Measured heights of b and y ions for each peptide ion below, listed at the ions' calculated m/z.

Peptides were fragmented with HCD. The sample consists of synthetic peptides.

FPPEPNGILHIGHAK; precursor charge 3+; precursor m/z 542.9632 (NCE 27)
[147.113,174] [y1]
[245.128,284] [b2]
[331.690,41] [y6 2+]
[388.232,36] [y7 2+]
[412.230,57] [y4]
[525.314,41] [y5]
[578.833,726] [y11 2+]
[643.354,47] [y12 2+]
[662.373,68] [y6]
[691.881,999] [y13 2+]
[705.370,193] [b13 2+]
[775.457,94] [y7]
[852.425,32] [b8]
[1156.659,106] [y11]

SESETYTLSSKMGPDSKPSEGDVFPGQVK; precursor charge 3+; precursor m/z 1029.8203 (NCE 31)
[147.113,82] [y1]
[216.134,148] [y4 2+]
[217.082,479] [b2]
[246.181,124] [y2]
[304.114,101] [b3]
[433.157,108] [b4]
[528.314,999] [y5]
[534.204,92] [b5]
[630.317,150] [y12 2+]
[675.382,223] [y6]
[774.451,152] [y7]
[946.499,88] [y9]
[1001.999,67] [y19 2+]
[1045.515,139] [y20 2+]
[1089.031,193] [y21 2+]
[1145.573,163] [y22 2+]
[1162.574,70] [y11]
[1196.097,178] [y23 2+]
[1259.627,593] [y12]
[1277.628,130] [y24 2+]
[1328.152,136] [y25 2+]
[1344.599,68] [b12]
[1401.620,76] [b13]
[1474.754,79] [y14]

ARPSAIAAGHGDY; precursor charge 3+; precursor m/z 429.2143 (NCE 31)
[182.081,173] [y1]
[228.146,66] [b2]
[242.137,18] [b5 2+]
[297.108,4] [y2]
[298.679,23] [b6 2+]
[325.198,3] [b3]
[334.198,23] [b7 2+]
[345.646,25] [y7 2+]
[354.130,5] [y3]
[402.188,3] [y8 2+]
[412.230,64] [b4]
[466.757,6] [b10 2+]
[483.267,999] [b5]
[491.188,141] [y4]
[495.267,6] [b11 2+]
[548.210,128] [y5]
[552.781,44] [b12 2+]
[596.352,264] [b6]
[619.247,173] [y6]
[667.389,55] [b7]
[690.284,214] [y7]
[738.426,4] [b8]
[795.447,13] [b9]
[803.368,5] [y8]

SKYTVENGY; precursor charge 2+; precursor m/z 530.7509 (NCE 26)
[182.081,999] [y1]
[216.134,689] [b2]
[239.103,727] [y2]
[353.146,333] [y3]
[354.682,19] [b6 2+]
[379.198,235] [b3]
[411.703,39] [b7 2+]
[480.245,329] [b4]
[482.188,212] [y4]
[579.314,413] [b5]
[581.257,117] [y5]
[682.304,36] [y6]
[708.356,187] [b6]
[822.399,134] [b7]
[845.368,103] [y7]
[879.421,220] [b8]

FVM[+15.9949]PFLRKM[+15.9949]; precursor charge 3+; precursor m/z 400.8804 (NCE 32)
[166.053,167] [y1]
[247.144,147] [b2]
[282.170,14] [y4 2+]
[294.148,59] [y2]
[355.705,75] [y5 2+]
[394.180,55] [b3]
[404.231,885] [y6 2+]
[450.249,143] [y3]
[477.749,197] [y7 2+]
[527.283,27] [y8 2+]
[563.333,450] [y4]
[710.402,508] [y5]
[807.455,999] [y6]

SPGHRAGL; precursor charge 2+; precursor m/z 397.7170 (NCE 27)
[132.102,50] [y1]
[185.092,168] [b2]
[242.114,22] [b3]
[277.164,66] [y5 2+]
[303.659,45] [b6 2+]
[305.675,159] [y6 2+]
[332.170,63] [b7 2+]
[354.201,999] [y7 2+]
[416.262,90] [y4]
[553.320,163] [y5]
[610.342,600] [y6]
[707.395,79] [y7]

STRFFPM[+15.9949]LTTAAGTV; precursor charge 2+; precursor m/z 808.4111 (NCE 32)
[118.086,97] [y1]
[189.087,16] [b2]
[219.134,459] [y2]
[276.155,100] [y3]
[345.188,157] [b3]
[347.193,30] [y4]
[418.230,43] [y5]
[442.210,433] [b7 2+]
[492.257,126] [b4]
[498.752,494] [b8 2+]
[519.277,44] [y6]
[549.276,335] [b9 2+]
[599.800,134] [b10 2+]
[620.325,20] [y7]
[635.318,139] [b11 2+]
[639.325,999] [b5]
[670.837,81] [b12 2+]
[699.348,34] [b13 2+]
[736.378,77] [b6]
[749.872,27] [b14 2+]
[883.413,384] [b7]
[977.497,75] [y10]
[996.497,306] [b8]
[1097.545,226] [b9]
[1198.593,167] [b10]
[1269.630,280] [b11]
[1340.667,243] [b12]
[1397.688,163] [b13]

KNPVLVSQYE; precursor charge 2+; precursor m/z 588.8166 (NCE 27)
[148.060,310] [y1]
[243.145,80] [b2]
[311.124,999] [y2]
[326.213,89] [b6 2+]
[340.198,9] [b3]
[369.729,66] [b7 2+]
[433.758,19] [b8 2+]
[439.182,56] [y3]
[439.266,144] [b4]
[515.290,52] [b9 2+]
[526.214,204] [y4]
[552.350,306] [b5]
[625.283,67] [y5]
[651.419,614] [b6]
[866.509,727] [b8]
[934.488,48] [y8]
[1029.573,142] [b9]

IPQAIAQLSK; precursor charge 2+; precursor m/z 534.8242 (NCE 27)
[147.113,13] [y1]
[211.144,38] [b2]
[234.145,26] [y2]
[273.666,1] [y5 2+]
[330.208,2] [y6 2+]
[339.203,15] [b3]
[347.229,14] [y3]
[410.240,29] [b4]
[429.756,17] [y8 2+]
[475.287,13] [y4]
[478.282,999] [y9 2+]
[523.324,10] [b5]
[546.325,43] [y5]
[594.361,4] [b6]
[659.409,33] [y6]
[722.420,11] [b7]
[730.446,81] [y7]
[835.504,4] [b8]
[858.504,61] [y8]
[922.536,2] [b9]
[955.557,29] [y9]

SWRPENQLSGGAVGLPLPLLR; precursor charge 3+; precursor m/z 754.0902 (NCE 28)
[175.119,27] [y1]
[249.674,14] [y4 2+]
[274.119,17] [b2]
[288.203,12] [y2]
[354.742,105] [y6 2+]
[411.284,27] [y7 2+]
[430.220,76] [b3]
[449.712,56] [b7 2+]
[489.329,13] [y9 2+]
[498.340,149] [y4]
[506.254,66] [b8 2+]
[549.770,57] [b9 2+]
[578.281,23] [b10 2+]
[606.791,182] [b11 2+]
[611.424,18] [y5]
[642.310,277] [b12 2+]
[656.315,23] [b5]
[691.844,95] [b13 2+]
[708.477,999] [y6]
[720.355,180] [b14 2+]
[770.358,19] [b6]
[776.897,82] [b15 2+]
[821.561,97] [y7]
[825.423,11] [b16 2+]
[878.582,619] [y8]
[898.417,79] [b7]
[977.651,138] [y9]
[1011.501,90] [b8]
[1048.688,18] [y10]
[1098.533,41] [b9]
[1105.709,24] [y11]
[1155.554,26] [b10]
[1162.731,54] [y12]
[1212.576,26] [b11]
[1249.763,55] [y13]
[1283.613,118] [b12]
[1382.681,9] [b13]
[1439.703,47] [b14]
[1552.787,46] [b15]